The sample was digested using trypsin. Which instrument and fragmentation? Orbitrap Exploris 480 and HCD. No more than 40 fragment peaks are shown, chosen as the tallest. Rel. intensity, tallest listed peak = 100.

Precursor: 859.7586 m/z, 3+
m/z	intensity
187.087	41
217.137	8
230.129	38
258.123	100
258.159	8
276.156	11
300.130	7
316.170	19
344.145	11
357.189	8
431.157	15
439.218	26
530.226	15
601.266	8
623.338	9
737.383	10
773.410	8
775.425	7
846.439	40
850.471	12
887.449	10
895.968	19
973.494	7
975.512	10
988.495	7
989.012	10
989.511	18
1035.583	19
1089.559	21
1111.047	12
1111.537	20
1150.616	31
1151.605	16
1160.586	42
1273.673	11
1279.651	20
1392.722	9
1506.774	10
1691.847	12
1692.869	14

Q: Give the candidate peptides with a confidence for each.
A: AWVDEWVGQNLEN(deam)GKLNAIYEK
Confidence: very high, 99%

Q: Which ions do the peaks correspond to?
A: 276.16 (y2); 439.22 (y3); 623.34 (y5); 737.38 (y6); 850.47 (y7); 1035.58 (y9); 1150.62 (y10); 1279.65 (y11); 1392.72 (y12); 1506.77 (y13); 1691.85 (y15); 846.44 (y15++); 895.97 (y16++); 989.01 (y17++); 1111.05 (y19++); 1160.59 (y20++); 258.12 (b2); 357.19 (b3); 601.27 (b5); 887.45 (y16-NH3++); 230.13 (a2); 300.13 (internal GQN); 344.15 (internal VDE); 431.16 (internal DEW); 530.23 (internal WVDE); 989.51 (y17++ 13C)

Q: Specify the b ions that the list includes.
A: b2, b3 and b5.

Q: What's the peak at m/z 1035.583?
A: m/z 1035.583 is assigned as y9, that is, the last 9 residues (GKLNAIYEK), charge 1+.

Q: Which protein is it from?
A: Amino acid ABC transporter substrate-binding protein, PAAT family (Pden_4667, A1BB34), residues 235 to 256.